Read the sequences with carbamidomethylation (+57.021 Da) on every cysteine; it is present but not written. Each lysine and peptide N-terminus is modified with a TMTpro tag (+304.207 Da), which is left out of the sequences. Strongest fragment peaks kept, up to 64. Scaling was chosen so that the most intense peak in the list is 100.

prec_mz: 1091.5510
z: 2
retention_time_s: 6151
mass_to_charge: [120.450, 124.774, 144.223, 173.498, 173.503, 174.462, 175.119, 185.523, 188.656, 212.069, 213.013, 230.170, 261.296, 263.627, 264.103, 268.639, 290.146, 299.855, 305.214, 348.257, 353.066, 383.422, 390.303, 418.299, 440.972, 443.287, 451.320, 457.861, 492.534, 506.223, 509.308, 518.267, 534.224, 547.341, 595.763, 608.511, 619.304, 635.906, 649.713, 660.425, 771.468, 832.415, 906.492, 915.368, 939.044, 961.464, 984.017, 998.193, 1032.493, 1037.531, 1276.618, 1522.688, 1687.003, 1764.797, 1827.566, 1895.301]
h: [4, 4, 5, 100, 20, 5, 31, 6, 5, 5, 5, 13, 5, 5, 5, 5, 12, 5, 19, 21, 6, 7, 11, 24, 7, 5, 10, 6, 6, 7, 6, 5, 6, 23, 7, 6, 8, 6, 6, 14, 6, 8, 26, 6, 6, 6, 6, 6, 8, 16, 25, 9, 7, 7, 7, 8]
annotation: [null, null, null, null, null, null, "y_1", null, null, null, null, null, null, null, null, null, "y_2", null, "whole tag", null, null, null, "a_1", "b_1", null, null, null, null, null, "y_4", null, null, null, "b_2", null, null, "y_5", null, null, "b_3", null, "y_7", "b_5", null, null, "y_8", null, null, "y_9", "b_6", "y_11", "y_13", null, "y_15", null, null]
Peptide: LELMDMIAENVLSEDR
Certainty: confident, 99%
PTMs: only the fixed ones | Molecular formula: C86[13C]7H157N21[15N]2O32S2 | Calculated monoisotopic mass: 2181.0982 Da | Error: -4.9 ppm | Bonds covered: 12 of 15 | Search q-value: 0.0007 | Protein: Vacuolar protein sorting-associated protein 33A (Vps33a, Q63615) | Organism: Rattus norvegicus

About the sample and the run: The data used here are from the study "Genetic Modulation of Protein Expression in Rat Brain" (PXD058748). The origin of the sample is Rattus norvegicus. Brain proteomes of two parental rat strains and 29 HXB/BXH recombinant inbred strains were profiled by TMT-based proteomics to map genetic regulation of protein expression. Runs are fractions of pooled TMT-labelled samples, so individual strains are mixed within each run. Recorded for this sample: material: whole brain. Proteins were proteolysed with trypsin. The mass spectrometer used was Orbitrap Fusion, with HCD as the fragmentation method.